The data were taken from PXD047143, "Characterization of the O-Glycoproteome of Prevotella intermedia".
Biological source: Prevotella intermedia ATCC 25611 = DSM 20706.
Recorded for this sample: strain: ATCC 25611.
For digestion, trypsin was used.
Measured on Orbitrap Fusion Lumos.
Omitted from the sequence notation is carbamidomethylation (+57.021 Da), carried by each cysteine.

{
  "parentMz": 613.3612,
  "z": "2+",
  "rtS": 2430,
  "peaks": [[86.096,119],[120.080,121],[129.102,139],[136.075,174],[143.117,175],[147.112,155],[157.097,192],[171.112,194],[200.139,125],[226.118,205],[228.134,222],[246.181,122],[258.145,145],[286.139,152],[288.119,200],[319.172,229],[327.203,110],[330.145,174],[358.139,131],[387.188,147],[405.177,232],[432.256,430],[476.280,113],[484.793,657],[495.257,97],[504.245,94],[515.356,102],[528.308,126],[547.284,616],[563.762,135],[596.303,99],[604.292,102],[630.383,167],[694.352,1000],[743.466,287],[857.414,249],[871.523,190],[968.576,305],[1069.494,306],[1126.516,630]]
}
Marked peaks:
  484.793 y9++
  968.576 y9
  743.466 y7
  226.118 int(PQ)
  171.112 b2
  871.523 y8
  143.117 a2
  630.383 y6
  147.112 y1
  286.139 int(LDG)
  258.145 b3
  129.102 y1-H2O
  528.308 y10++
  246.181 y2
  86.096 imm L/I
  476.280 y9-NH3++
  515.356 y5
Call: GLSPQLDGLVVK
ID confidence: 50%
Could also be: GLSPQIDGLVVK (50%)
Mass alone cannot separate the I and L versions.
Observed mass: 1224.708 Da